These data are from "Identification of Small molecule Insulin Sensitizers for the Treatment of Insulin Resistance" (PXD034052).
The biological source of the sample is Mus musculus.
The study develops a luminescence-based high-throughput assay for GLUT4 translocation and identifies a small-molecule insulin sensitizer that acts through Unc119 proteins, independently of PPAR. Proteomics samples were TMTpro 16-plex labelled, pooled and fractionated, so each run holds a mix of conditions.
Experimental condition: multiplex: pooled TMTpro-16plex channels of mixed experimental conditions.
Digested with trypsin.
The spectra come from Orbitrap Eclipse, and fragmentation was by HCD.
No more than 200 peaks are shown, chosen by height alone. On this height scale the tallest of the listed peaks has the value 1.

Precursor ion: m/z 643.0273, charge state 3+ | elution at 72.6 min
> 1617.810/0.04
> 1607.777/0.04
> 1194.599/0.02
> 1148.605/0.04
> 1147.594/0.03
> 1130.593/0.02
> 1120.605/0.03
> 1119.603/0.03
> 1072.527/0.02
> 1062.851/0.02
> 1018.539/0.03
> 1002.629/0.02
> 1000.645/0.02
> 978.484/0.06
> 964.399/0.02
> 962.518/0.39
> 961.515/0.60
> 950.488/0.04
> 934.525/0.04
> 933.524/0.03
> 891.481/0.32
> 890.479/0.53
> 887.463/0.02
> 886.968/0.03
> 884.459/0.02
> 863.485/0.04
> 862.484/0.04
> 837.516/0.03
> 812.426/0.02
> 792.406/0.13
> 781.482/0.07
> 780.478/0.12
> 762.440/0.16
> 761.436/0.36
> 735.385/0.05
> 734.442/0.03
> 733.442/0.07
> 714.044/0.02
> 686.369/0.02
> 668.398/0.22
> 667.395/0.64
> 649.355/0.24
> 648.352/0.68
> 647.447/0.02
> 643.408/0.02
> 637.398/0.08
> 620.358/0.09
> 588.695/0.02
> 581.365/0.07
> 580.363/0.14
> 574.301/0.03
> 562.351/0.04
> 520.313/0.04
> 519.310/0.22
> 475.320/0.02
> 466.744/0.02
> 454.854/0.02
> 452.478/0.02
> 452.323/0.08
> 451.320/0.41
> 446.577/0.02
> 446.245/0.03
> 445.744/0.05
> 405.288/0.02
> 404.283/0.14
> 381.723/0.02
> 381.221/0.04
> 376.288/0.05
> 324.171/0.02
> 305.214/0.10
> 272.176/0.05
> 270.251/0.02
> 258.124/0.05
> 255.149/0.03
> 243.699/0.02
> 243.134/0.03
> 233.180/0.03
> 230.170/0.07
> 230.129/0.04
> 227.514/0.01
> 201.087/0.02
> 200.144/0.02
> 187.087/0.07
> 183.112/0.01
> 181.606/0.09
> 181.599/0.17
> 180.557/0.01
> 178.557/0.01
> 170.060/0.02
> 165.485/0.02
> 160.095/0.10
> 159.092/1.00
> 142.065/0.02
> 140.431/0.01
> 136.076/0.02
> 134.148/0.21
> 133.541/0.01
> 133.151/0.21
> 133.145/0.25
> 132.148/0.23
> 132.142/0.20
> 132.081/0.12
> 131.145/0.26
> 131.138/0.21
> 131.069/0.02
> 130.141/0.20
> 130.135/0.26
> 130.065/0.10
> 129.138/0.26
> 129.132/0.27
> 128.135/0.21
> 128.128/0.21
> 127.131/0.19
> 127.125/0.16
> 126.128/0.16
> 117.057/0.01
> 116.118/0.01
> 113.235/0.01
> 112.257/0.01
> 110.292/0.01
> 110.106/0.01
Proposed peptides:
  [+304.2071]-VDEIEAWISEK[+304.2071] 0.99
Formula: C75[13C]14H141N15[15N]4O27
Error: +0.3 ppm
Precursor neutral mass: 1926.060 Da
Fragment ions:
m/z 159.092: W immonium
m/z 648.352: b3+
m/z 667.395: y3+
m/z 961.515: b6+
m/z 890.479: b5+
m/z 451.320: y1+
m/z 962.518: b6+ isotope
m/z 761.436: b4+
m/z 891.481: b5+ isotope
m/z 129.132: reporter
m/z 130.135: reporter
m/z 131.145: reporter
m/z 129.138: reporter
m/z 133.145: reporter
m/z 649.355: b3+ isotope
m/z 132.148: reporter
m/z 519.310: b2+
m/z 668.398: y3+ isotope
m/z 128.128: reporter
m/z 133.151: reporter
m/z 128.135: reporter
m/z 131.138: reporter
m/z 134.148: reporter
m/z 130.141: reporter
m/z 132.142: reporter
m/z 127.131: reporter
m/z 762.440: b4+ isotope
m/z 127.125: reporter
m/z 126.128: reporter
m/z 580.363: y2+
m/z 404.283: b1+
m/z 780.478: y4+
m/z 160.095: W immonium isotope
m/z 305.214: intact tag
m/z 620.358: a3+
m/z 452.323: y1+ isotope
m/z 781.482: y4+ isotope
m/z 733.442: a4+
m/z 581.365: y2+ isotope
m/z 258.124: int. AW
m/z 376.288: a1+
m/z 862.484: a5+
m/z 1148.605: b7+ isotope
m/z 562.351: y2-H2O+
m/z 863.485: a5+ isotope
m/z 520.313: b2+ isotope
m/z 230.129: int. AW-CO
m/z 1147.594: b7+
m/z 1119.603: a7+
m/z 734.442: a4+ isotope
m/z 933.524: a6+
m/z 1120.605: a7+ isotope
m/z 243.134: int. EI
m/z 405.288: b1+ isotope
m/z 201.087: int. EA